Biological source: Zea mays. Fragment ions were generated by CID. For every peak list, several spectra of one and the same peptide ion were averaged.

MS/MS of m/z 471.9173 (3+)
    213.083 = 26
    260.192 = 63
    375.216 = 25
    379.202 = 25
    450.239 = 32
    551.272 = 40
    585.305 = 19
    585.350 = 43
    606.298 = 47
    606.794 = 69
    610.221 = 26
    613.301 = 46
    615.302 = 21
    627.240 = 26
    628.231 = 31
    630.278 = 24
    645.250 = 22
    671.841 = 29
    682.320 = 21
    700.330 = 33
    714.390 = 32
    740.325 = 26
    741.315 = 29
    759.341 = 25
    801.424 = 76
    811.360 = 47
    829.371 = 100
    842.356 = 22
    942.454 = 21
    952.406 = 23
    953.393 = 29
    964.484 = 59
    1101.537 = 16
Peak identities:
| m/z | ion |
|---|---|
| 213.08 | internal PD |
| 260.19 | y(2) |
| 375.22 | y(3) |
| 379.20 | internal LQH |
| 450.24 | b(4) |
| 551.27 | y(9)²⁺ |
| 585.31 | a(5) |
| 585.35 | y(5) |
| 606.30 | y(10)-H2O²⁺ |
| 606.79 | y(10)-NH3²⁺ |
| 613.30 | b(5) |
| 615.30 | y(10)²⁺ |
| 671.84 | y(11)²⁺ |
| 682.32 | b(6)-H2O |
| 700.33 | b(6) |
| 714.39 | y(6) |
| 801.42 | y(7) |
| 811.36 | b(7)-H2O |
| 829.37 | b(7) |
| 942.45 | b(8) |
| 964.48 | y(8) |
| 1101.54 | y(9) |
Putative peptide: ALQHYSELPDIK [99%]
Modified residues: none
Theoretical neutral mass: 1412.7300 Da
Explained intensity: 76%
Bond coverage: 10 of 11